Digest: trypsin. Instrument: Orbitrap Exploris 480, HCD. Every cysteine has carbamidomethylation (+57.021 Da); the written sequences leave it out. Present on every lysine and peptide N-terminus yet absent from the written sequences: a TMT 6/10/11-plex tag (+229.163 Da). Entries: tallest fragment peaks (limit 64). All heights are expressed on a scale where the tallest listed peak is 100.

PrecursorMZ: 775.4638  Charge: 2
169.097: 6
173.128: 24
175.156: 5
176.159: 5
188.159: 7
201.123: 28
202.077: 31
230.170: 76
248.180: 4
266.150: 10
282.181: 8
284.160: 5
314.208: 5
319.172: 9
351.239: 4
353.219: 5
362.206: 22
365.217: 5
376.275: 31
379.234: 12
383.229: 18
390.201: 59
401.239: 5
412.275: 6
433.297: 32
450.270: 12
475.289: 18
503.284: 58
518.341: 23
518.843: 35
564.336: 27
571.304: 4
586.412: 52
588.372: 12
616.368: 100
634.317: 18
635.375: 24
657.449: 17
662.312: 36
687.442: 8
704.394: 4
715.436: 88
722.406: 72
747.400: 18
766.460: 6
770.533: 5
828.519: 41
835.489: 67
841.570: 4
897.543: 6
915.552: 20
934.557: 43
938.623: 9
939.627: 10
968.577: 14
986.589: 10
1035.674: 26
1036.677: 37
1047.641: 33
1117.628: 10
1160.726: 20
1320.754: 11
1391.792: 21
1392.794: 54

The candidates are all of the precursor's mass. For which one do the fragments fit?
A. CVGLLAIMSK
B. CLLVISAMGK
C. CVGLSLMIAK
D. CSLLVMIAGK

Candidate B. Matched fragment ions of the b and y series: 3 for A, 17 for B, 3 for C and 5 for D.

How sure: 99%
Fragment matches:
int(IS-CO)	173.128
int(IS)	201.123
cleaved tag	230.170
a1	362.206
y1	376.275
b1	390.201
y2	433.297
a2	475.289
b2	503.284
y3	564.336
a3	588.372
b3	616.368
y4	635.375
a4	687.442
y5-H2O	704.394
b4	715.436
y5	722.406
precursor-H2O 2+	766.460
b5	828.519
y6	835.489
b6-H2O	897.543
b6	915.552
y7	934.557
b7-H2O	968.577
b7	986.589
y8	1047.641
b8	1117.628
y9	1160.726